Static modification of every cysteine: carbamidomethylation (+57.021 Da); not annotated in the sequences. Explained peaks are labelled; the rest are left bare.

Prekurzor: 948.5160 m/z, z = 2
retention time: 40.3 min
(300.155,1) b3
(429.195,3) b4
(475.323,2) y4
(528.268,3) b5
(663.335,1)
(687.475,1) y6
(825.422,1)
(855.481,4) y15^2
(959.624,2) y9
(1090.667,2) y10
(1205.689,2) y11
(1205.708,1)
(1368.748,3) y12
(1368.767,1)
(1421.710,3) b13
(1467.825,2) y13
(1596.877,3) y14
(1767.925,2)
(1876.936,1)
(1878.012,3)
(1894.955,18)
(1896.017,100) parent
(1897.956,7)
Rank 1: ADIEVYDMSGKLVISKK (firm, 99%)
Modified residues: none | Monoisotopic mass: 1895.0074 Da | Error: +5.3 ppm | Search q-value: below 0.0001

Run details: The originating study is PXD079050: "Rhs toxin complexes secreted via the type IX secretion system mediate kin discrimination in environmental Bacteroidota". The sample originates from Chryseobacterium nematophagum. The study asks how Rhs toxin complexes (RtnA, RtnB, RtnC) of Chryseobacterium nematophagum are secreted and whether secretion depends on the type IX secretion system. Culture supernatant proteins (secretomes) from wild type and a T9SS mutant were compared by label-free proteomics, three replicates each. Sample details: material: culture supernatant (secreted proteins); genotype: wild type; time: overnight culture; extract: TCA precipitation. Enzymatic digestion was performed using trypsin. Data acquired on timsTOF HT.